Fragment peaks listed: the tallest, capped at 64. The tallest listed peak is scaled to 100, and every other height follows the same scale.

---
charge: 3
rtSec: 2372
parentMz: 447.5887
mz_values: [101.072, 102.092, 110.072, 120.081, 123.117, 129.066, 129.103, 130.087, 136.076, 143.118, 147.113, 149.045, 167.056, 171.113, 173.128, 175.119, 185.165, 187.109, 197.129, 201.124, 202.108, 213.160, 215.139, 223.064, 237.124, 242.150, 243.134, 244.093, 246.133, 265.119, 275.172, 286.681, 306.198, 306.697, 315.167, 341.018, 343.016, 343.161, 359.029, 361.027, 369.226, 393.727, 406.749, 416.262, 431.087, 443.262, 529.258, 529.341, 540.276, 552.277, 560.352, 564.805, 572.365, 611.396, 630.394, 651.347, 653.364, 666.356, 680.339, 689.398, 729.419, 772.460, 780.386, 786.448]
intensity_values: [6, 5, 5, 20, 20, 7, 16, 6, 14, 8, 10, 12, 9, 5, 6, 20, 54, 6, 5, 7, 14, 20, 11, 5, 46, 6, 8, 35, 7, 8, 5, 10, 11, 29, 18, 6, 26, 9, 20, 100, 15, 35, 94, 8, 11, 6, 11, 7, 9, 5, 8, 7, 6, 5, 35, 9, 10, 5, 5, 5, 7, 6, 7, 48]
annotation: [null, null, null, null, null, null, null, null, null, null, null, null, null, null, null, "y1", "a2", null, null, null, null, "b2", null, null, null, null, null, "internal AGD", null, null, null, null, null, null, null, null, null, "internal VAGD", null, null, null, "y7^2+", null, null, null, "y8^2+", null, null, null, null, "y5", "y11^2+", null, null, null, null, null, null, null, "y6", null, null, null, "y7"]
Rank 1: IVAGDVPESLKGR (confident, 99%)
Modified residues: none
Theoretical neutral mass: 1339.7460 Da
Error: -1.3 ppm
Share of listed intensity explained: 25%
Bonds covered: 6 of 12
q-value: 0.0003
Protein match: ATPase (Esi_0017_0095, D7FMK6)
Location: 231-243

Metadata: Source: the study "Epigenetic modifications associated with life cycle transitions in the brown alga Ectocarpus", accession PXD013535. Species sampled: Ectocarpus siliculosus. Sample conditions: strain: Ec32; material: histones from isolated nuclei; extract: acid-extracted histones, SDS-PAGE gel band, protease digest. Digestion was done with trypsin. These are HCD spectra acquired on Q Exactive HF-X.